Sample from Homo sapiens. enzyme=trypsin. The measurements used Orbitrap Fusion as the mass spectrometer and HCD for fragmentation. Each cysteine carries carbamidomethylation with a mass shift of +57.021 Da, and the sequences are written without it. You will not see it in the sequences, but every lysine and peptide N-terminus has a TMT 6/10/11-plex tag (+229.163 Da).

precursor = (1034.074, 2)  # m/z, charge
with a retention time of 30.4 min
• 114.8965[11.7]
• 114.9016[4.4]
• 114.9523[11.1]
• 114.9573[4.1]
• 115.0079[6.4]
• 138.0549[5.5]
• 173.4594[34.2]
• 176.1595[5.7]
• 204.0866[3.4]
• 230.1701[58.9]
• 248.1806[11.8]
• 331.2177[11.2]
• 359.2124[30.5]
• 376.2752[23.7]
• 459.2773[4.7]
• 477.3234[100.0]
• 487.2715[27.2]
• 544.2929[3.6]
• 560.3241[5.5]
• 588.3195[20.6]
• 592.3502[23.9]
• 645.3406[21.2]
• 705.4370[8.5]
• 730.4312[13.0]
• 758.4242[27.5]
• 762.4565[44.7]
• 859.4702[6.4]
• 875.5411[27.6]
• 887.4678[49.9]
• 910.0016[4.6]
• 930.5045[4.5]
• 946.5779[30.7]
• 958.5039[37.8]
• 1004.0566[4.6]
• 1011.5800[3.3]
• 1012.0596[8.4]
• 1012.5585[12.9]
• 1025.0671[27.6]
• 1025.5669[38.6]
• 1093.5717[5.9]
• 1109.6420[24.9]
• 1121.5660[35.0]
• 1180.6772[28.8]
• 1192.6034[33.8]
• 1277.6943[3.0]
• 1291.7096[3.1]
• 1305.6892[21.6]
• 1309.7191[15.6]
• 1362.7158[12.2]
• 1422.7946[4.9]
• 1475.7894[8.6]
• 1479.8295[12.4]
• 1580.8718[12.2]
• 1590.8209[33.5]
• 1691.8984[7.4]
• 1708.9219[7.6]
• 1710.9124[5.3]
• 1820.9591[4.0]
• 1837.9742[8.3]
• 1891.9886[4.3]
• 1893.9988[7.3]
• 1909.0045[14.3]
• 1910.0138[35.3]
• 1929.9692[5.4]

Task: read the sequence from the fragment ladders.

Precursor m/z 1034.074 at 2+ works out to 2066.133 Da neutral mass.

y series, C-terminal end first, starting from the mass of water plus a proton (19.018):
y1 376.2752: +357.2574 = K(+229.16)
y2 477.3234: +101.0482 = T
y3 592.3502: +115.0268 = D
y4 705.4370: +113.0868 = L/I
y5 762.4565: +57.0195 = G
y6 875.5411: +113.0846 = L/I
y7 946.5779: +71.0368 = A
y8 1109.6420: +163.0641 = Y
y9 1180.6772: +71.0352 = A
y10 1309.7191: +129.0419 = E
y11 1422.7946: +113.0755 = L/I
y12 1479.8295: +57.0349 = G
y13 1580.8718: +101.0423 = T
y14 1708.9219: +128.0501 = Q
From the last y ion up to MH+: 358.22 = E with the terminal +229.16

b fragments, read from the N-terminus, starting with one proton (1.007):
b1 359.2124: +358.2051 = E with the terminal +229.16
b2 487.2715: +128.0591 = Q
b3 588.3195: +101.0480 = T
b4 645.3406: +57.0211 = G
b5 758.4242: +113.0836 = L/I
b6 887.4678: +129.0436 = E
b7 958.5039: +71.0361 = A
b8 1121.5660: +163.0621 = Y
b9 1192.6034: +71.0374 = A
b10 1305.6892: +113.0858 = L/I
b11 1362.7158: +57.0266 = G
b12 1475.7894: +113.0736 = L/I
b13 1590.8209: +115.0315 = D
Subtract the last b ion from the whole peptide (MH+, less water): 458.31 = a mass that would fit K(+229.16) + T

Result: EQTGLEAYALGLDTK, 2066.130 Da (calculated). Telling L from I takes more than these masses.

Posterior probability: 0.99
Assigned peaks:
y1+ +K	376.2752
y2+ +T	477.3234
y3+ +D	592.3502
y4+ +L	705.4370
y5+ +G	762.4565
y6+ +L	875.5411
y7+ +A	946.5779
y8+ +Y	1109.6420
y9+ +A	1180.6772
y10+ +E	1309.7191
y11+ +L	1422.7946
y12+ +G	1479.8295
y13+ +T	1580.8718
y14+ +Q	1708.9219
b1+ +E	359.2124
b2+ +Q	487.2715
b3+ +T	588.3195
b4+ +G	645.3406
b5+ +L	758.4242
b6+ +E	887.4678
b7+ +A	958.5039
b8+ +Y	1121.5660
b9+ +A	1192.6034
b10+ +L	1305.6892
b11+ +G	1362.7158
b12+ +L	1475.7894
b13+ +D	1590.8209
y10-H2O+	1291.7096
a1+	331.2177
a2+	459.2773
a3+	560.3241
a5+	730.4312
a6+	859.4702
a7+	930.5045
a8+	1093.5717
a10+	1277.6943
precursor-H2O++	1025.0671
precursor-NH3++	1025.5669
whole tag	230.1701